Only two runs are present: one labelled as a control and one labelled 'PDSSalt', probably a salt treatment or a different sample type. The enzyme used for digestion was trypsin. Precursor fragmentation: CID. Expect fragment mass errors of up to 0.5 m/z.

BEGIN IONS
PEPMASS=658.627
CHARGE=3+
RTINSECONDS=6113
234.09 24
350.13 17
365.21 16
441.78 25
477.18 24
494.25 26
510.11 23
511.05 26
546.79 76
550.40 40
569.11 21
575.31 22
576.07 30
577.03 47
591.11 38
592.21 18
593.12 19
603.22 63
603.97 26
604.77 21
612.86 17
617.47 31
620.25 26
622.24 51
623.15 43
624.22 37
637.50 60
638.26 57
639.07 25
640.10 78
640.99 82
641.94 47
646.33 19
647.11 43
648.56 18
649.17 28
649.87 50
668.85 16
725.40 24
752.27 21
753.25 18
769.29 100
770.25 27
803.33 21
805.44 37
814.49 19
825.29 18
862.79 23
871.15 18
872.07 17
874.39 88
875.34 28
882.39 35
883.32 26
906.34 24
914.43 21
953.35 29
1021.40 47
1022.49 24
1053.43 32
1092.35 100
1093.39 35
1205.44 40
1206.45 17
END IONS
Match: ADC[Carbamidomethyl]LDDLAFAIM[Oxidation]QEMSK
Posterior probability: 85%
Close rivals: ADC[Carbamidomethyl]LDDLAFAIMQEM[Oxidation]SK, probability 15%
Same sequence; the site is what is uncertain.
Mods: carbamidomethylation on C3 and oxidation on M12
Chemical formula: C82H132N20O30S3
Intensity explained: 48%
Bond coverage: 12 of 16
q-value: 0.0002
Measured neutral mass: 1972.859 Da
Fragment annotation (first sequence): 234.09 [y2], 365.21 [y3], 441.78 [y7(2+)], 477.18 [y8(2+) or y4-NH3], 494.25 [y4], 511.05 [b9(2+)], 546.79 [b10(2+)], 575.31 [b5], 603.22 [b11(2+)], 622.24 [y5], 752.27 [y6-NH3], 769.29 [y6], 770.25 [y6 13C], 803.33 [b7], 805.44 [b14(2+)], 814.49 [y14(2+)], 871.15 [b15(2+)], 874.39 [b8], 875.34 [b8 13C], 882.39 [y7], 914.43 [b16(2+)], 953.35 [y8], 1021.40 [b9], 1022.49 [b9 13C], 1092.35 [b10], 1093.39 [b10 13C], 1205.44 [b11], 1206.45 [b11 13C]